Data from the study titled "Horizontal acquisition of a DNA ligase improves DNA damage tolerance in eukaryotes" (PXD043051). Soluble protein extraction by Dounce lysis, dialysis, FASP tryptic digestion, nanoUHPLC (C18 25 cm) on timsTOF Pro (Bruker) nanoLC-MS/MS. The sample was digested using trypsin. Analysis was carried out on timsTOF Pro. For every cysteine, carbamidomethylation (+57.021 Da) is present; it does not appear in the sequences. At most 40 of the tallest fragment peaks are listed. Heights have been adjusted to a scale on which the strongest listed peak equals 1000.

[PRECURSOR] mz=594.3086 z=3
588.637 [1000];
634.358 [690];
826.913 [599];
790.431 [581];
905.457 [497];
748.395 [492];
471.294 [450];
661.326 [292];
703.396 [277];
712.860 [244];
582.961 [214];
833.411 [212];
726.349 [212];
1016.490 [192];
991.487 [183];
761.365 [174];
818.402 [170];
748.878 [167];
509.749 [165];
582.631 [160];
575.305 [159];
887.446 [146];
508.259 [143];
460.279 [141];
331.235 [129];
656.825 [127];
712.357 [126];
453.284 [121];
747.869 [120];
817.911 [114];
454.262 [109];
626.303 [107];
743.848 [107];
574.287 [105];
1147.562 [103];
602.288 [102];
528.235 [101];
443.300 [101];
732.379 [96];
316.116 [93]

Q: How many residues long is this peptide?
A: It has 16 residues.

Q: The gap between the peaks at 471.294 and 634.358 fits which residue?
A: The peaks are 163.064 apart, matching tyrosine (Y) with residue mass 163.063.

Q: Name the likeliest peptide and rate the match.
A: KGTALYNQDSKDEALK, 99%

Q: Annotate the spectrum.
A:
316.116 → DEA internal
331.235 → y3+
443.300 → a5+
453.284 → b5-H2O+
454.262 → b5-NH3+
460.279 → y4+
471.294 → b5+
508.259 → y9-H2O++
574.287 → y10++
575.305 → y5+
588.637 → precursor-NH3+++
634.358 → b6+
661.326 → b12++
703.396 → y6+
712.357 → y12++
747.869 → y13++
748.395 → b7+
761.365 → b14++
790.431 → y7+
817.911 → b15++
818.402 → y15-NH3++
826.913 → y15++
887.446 → y8-H2O+
905.457 → y8+
991.487 → b9+
1016.490 → y9-NH3+
1147.562 → y10+

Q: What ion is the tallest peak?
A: m/z 588.637: precursor-NH3+++, the whole peptide after loss of ammonia.